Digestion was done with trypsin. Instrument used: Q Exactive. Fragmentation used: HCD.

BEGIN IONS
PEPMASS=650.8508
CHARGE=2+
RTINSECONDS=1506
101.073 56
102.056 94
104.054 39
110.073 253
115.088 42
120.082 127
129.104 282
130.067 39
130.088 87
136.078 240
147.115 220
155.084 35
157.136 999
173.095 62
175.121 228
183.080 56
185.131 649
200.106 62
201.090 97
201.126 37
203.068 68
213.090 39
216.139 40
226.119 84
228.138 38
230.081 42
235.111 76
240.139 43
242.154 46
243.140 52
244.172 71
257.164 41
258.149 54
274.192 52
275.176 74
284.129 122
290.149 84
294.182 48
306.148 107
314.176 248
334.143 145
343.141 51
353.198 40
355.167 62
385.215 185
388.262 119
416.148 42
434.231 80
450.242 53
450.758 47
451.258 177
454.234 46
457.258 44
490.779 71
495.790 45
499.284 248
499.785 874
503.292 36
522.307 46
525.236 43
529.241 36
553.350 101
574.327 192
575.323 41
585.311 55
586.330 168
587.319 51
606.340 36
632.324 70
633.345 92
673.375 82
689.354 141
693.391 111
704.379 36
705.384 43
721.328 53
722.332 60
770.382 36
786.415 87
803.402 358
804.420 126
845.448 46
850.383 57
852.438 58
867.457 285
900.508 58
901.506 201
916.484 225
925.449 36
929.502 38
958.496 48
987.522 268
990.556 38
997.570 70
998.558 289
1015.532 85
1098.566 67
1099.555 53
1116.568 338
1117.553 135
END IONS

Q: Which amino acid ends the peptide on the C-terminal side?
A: K (lysine).

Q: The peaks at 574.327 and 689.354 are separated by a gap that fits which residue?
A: A gap of 115.027 fits aspartate (D), residue mass 115.027.

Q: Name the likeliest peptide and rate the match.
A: AIEALNDGELQK (99%)

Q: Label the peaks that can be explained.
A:
ion	m/z
immonium Q	101.073
immonium E	102.056
y1-H2O	129.104
y1-NH3	130.088
y1	147.115
a2	157.136
b2	185.131
y2-H2O	257.164
y2-NH3	258.149
y2	275.176
b3	314.176
b4	385.215
y3	388.262
internal NDGE	416.148
y5	574.327
y6	689.354
y7	803.402
y8	916.484
y9	987.522
y10-H2O	1098.566
y10-NH3	1099.555
y10	1116.568

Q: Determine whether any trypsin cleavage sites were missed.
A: Missed cleavages: none.

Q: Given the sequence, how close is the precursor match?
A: Expected m/z 650.8408; deviation +15.4 ppm.